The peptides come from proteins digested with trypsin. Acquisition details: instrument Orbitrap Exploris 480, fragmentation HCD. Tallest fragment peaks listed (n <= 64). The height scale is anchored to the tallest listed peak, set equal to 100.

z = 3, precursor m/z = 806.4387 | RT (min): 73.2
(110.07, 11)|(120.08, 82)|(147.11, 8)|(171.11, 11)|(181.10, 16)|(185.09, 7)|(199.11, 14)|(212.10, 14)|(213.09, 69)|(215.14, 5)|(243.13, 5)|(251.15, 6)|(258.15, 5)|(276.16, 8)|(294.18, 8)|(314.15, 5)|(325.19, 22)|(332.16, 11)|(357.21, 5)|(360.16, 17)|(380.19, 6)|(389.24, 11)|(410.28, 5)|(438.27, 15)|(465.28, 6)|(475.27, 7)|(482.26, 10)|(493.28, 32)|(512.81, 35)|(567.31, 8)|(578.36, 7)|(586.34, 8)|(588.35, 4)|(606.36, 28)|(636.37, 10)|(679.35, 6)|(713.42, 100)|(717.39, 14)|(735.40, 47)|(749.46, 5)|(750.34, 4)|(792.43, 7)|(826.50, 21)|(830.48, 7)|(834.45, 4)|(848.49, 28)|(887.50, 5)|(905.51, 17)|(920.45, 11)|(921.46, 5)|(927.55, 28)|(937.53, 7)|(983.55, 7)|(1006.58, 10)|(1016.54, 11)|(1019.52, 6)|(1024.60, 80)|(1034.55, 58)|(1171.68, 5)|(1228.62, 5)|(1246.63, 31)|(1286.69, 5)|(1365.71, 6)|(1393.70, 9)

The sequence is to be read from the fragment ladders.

The precursor has m/z 806.4387 and charge 3+, which gives a neutral mass of 2416.294 Da.

Series: y; read from: C-terminus; start: water plus a proton (19.018):
y1 147.11: +128.09 = K
y2 276.16: +129.05 = E
y3 389.24: +113.08 = L/I
y 713.42: +324.18 = a stretch of undetermined residues
y 826.50: +113.08 = L/I
y 927.55: +101.05 = T
y 1024.60: +97.05 = P
y 1171.68: +147.08 = F
y 1286.69: +115.01 = D
Remainder from the last y ion to MH+: 1130.61 = a stretch of undetermined residues

b series (read from the N-terminus; start 1.007, a proton):
b2 243.13: +242.12 = a gap that fits E + L/I, or K + N (order open)
b4 493.28: +250.15 = a gap that fits H + L/I (order open)
b5 606.36: +113.08 = L/I
b6 735.40: +129.04 = E
b7 848.49: +113.09 = L/I
b8 905.51: +57.02 = G
b9 1034.55: +129.04 = E
b11 1246.63: +212.08 = a gap that fits D + P (order open)
b12 1393.70: +147.07 = F

Across the two ladders, b 1034.55 to the complement of y 1286.69: 97.07 = P

These steps get as far as <242.12><250.15>LELGEPDFPTL<324.18>LEK, leaving the gaps open. L is written for L/I.

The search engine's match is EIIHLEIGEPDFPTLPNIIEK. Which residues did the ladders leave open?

The gap of 242.12 is EI, calculated 242.127.
The gap of 250.15 is IH, calculated 250.143.
The gap of 324.18 is PNI, calculated 324.180.
Calculated mass 2416.289 Da; observed 2416.294 Da.

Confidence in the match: confident, 99%
Assigned peaks:
* 110.07 = imm(H)
* 120.08 = imm(F)
* 147.11 = y1+
* 171.11 = internal IG
* 181.10 = internal PT-H2O
* 185.09 = internal PD-CO
* 199.11 = internal PT
* 212.10 = internal PN
* 213.09 = internal PD
* 215.14 = a2+
* 243.13 = b2+
* 251.15 = internal IH
* 258.15 = y2-H2O+
* 276.16 = y2+
* 325.19 = internal LPN
* 357.21 = y6++
* 360.16 = internal PDF
* 380.19 = internal HLE
* 389.24 = y3+
* 438.27 = internal LPNI
* 465.28 = a4+
* 475.27 = b4-H2O+
* 493.28 = b4+
* 512.81 = y9++
* 567.31 = internal PNIIE
* 578.36 = a5+
* 586.34 = y10++
* 588.35 = b5-H2O+
* 606.36 = b5+
* 636.37 = internal PTLPNI
* 713.42 = y6+
* 717.39 = b6-H2O+
* 735.40 = b6+
* 826.50 = y7+
* 830.48 = b7-H2O+
* 848.49 = b7+
* 887.50 = b8-H2O+
* 905.51 = b8+
* 927.55 = y8+
* 1016.54 = b9-H2O+
* 1024.60 = y9+
* 1034.55 = b9+
* 1171.68 = y10+
* 1228.62 = b11-H2O+
* 1246.63 = b11+
* 1286.69 = y11+
* 1365.71 = a12+
* 1393.70 = b12+